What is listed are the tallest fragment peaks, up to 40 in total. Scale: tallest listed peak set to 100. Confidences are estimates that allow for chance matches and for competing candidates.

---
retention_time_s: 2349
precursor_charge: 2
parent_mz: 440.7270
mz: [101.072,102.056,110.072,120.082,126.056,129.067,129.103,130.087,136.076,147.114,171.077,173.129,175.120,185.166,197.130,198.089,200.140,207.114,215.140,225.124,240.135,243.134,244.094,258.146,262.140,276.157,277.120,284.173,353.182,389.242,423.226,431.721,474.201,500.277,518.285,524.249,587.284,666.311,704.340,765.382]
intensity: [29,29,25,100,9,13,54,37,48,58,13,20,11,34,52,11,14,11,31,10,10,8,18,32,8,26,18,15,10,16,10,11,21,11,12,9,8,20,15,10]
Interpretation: QSFEIEK (high, 99%)
PTMs: none
Molecular formula: C39H61N9O14
Mass error: +6.4 ppm
Share of listed intensity explained: 58%
Backbone bonds with an ion: 4 of 6
Species: Candida albicans
Residues whose order the peaks leave open: Q1-F3
Peak labels:
a1: 101.072
imm. E: 102.056
imm. F: 120.082
y1-18: 129.103
y1-17: 130.087
y1: 147.114
b2-18: 198.089
EI-28 internal: 215.140
EI-18 internal: 225.124
EI internal: 243.134
y2-18: 258.146
y2: 276.157
FE internal: 277.120
y3: 389.242
prec-18^2: 431.721
b4-18: 474.201
y4-18: 500.277
y4: 518.285
b5-18: 587.284

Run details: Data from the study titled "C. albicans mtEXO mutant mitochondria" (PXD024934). The sample comes from Candida albicans. Sample details: material: isolated mitochondria; extract: FASP trypsin digest. Proteins were cut into peptides with trypsin. Instrument = LTQ Orbitrap Elite; fragmentation = HCD.